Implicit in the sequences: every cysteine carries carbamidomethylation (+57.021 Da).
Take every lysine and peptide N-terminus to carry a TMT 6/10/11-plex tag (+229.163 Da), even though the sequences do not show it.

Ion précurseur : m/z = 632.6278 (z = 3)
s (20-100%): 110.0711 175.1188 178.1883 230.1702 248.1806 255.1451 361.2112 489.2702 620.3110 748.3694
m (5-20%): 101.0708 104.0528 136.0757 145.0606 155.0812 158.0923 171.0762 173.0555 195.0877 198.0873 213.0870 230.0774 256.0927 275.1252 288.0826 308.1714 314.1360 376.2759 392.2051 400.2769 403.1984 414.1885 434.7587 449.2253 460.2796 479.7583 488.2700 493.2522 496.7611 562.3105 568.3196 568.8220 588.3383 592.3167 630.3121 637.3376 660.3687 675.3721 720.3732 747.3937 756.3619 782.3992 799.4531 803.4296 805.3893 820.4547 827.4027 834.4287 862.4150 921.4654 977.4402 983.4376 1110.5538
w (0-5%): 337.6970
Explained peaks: y2 +HV (255.1451) | y3 +H (392.2051) | y4 +G (449.2253) | y5 +L (562.3105) | y8 +GGA (747.3937) | b1 +M (361.2112) | b2 +Q (489.2702) | b3 +M (620.3110) | b4 +Q (748.3694) | b5 +G (805.3893) | b6 +G (862.4150) | b7 +D (977.4402) | a3 (592.3167) | a4 (720.3732) | int. GD-CO (145.0606) | int. GD (173.0555) | int. GH (195.0877) | int. GGD (230.0774) | int. HH (275.1252) | int. DGD (288.0826) | int. LGH (308.1714) | immonium Q (101.0708) | immonium M (104.0528) | immonium H (110.0711) | intact tag (230.1702)
Likeliest peptide: MQMQGGDGDGGALGHHV
Conf.: 99%
Elemental formula: C74[13C]4H123N24[15N]O26S2; Monoisotopic mass: 1894.8617 Da; Mass error: -0.1 ppm; Explained intensity: 53%; Bond coverage: 12 of 16; From protein: Septin-2 (SEPTIN2, Q15019); Residues: 345-361; Organism: Homo sapiens; Measured neutral mass: 1894.862 Da; Cleavage: one end was not made by the enzyme

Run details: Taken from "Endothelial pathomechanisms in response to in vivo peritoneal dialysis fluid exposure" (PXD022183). organism=Homo sapiens. Proteins were cut into peptides with trypsin. Precursors were fragmented using HCD; instrument: Q Exactive.